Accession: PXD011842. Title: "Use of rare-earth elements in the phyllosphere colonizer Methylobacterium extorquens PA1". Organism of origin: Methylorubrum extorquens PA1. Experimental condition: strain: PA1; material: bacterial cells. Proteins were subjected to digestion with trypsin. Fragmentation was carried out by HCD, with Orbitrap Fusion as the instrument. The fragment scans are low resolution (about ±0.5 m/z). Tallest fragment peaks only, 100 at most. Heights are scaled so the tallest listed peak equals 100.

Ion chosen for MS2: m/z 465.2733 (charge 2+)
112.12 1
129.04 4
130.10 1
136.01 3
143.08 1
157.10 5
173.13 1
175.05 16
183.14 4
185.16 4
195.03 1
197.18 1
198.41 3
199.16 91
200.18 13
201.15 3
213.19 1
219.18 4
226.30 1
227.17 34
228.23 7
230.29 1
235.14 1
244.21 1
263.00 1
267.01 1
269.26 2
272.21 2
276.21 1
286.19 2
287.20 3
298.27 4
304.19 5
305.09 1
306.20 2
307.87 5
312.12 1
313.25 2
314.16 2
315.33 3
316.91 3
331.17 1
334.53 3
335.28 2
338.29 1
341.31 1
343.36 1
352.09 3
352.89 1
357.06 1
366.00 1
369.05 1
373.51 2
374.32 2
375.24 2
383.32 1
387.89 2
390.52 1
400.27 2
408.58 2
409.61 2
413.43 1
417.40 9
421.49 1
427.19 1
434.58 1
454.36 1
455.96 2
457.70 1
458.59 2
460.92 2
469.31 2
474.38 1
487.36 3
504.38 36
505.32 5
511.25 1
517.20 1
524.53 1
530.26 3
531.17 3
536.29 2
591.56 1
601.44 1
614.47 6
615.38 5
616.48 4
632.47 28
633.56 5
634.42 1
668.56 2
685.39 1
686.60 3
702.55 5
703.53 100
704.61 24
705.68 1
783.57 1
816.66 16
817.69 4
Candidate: LLAQSLER (firm, 99%)
PTMs: none
Calculated monoisotopic mass: 928.5342 Da
Precursor mass error: -2.3 ppm
Bonds covered: 7 of 7
Taxon: Methylorubrum extorquens
Fragment ions:
| m/z | ion |
|---|---|
| 175.05 | y1 +R |
| 304.19 | y2 +E |
| 417.40 | y3 +L |
| 504.38 | y4 +S |
| 632.47 | y5 +Q |
| 316.91 | y5++ |
| 703.53 | y6 +A |
| 816.66 | y7 +L |
| 227.17 | b2 +LL |
| 298.27 | b3 +A |
| 157.10 | y1-H2O |
| 286.19 | y2-H2O |
| 287.20 | y2-NH3 |
| 487.36 | y4-NH3 |
| 614.47 | y5-H2O |
| 199.16 | a2 |
| 505.32 | y4 isotope |
| 633.56 | y5 isotope |
| 704.61 | y6 isotope |
| 817.69 | y7 isotope |